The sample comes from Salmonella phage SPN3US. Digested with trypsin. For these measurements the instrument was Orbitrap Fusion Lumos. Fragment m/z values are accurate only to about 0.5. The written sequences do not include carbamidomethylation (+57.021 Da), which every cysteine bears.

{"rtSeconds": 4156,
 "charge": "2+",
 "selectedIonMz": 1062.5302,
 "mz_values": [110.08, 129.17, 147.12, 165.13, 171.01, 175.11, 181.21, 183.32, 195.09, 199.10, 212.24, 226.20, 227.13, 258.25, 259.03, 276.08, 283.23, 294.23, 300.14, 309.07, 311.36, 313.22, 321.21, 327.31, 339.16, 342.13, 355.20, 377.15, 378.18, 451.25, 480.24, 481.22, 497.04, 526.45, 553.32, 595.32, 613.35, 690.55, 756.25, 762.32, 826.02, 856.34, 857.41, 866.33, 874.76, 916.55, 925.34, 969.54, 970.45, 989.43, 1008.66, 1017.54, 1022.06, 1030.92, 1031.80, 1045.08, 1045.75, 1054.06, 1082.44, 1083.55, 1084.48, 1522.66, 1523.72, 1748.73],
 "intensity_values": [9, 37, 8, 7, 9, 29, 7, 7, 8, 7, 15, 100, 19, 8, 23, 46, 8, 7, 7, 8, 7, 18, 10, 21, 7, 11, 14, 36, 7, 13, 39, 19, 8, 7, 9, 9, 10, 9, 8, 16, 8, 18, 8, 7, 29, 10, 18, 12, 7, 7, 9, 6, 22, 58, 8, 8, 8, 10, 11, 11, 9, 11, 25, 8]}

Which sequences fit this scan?
M(ox)QTPKPTLELLTCDAAYR
Assignment confidence: confident

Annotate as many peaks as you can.
276.08 b2+
480.24 y4+
377.15 b3+
175.11 y1+
874.76 y15++
259.03 b2-NH3+
856.34 y7+
762.32 y13++
969.54 y8+
1522.66 y13+
1082.44 y9+
321.21 y2-NH3+
595.32 y5+
826.02 y14++
857.41 y7+ isotope
378.18 b3+ isotope
970.45 y8+ isotope

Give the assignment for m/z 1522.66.
m/z 1522.66: y13+, the last 13 residues (PTLELLTCDAAYR), charge 1+.

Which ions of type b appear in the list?
b2 and b3.

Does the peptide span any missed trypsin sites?
Zero.